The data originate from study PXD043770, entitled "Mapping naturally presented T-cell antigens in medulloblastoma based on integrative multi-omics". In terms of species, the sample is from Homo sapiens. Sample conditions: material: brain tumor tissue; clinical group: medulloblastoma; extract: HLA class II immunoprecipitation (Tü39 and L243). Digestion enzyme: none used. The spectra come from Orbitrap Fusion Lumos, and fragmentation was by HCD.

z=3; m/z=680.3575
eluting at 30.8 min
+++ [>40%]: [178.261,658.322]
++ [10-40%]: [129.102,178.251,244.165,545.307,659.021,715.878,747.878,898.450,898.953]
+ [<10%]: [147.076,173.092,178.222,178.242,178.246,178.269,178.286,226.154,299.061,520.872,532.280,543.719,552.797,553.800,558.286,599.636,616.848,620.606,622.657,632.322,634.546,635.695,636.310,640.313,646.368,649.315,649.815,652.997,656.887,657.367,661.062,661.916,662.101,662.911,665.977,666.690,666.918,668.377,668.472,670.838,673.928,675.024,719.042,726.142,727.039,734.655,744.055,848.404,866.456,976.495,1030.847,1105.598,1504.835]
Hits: {"WRYNEVKKKM[Oxidation]DPGFPK": "90%"}
PTMs: oxidation on M10; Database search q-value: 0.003; Source protein: 72 kDa type IV collagenase (MMP2, P08253); Protein's organism: Homo sapiens; Measured neutral mass: 2038.051 Da
Annotated peaks: 129.102 -> y1-H2O, 226.154 -> y2-H2O, 244.165 -> y2, 532.280 -> y9++, 545.307 -> y5, 552.797 -> b8++, 616.848 -> b9++, 659.021 -> p-CH4SO+++, 747.878 -> b11++, 848.404 -> b6, 898.450 -> b14++, 898.953 -> b14++ isotope, 976.495 -> b7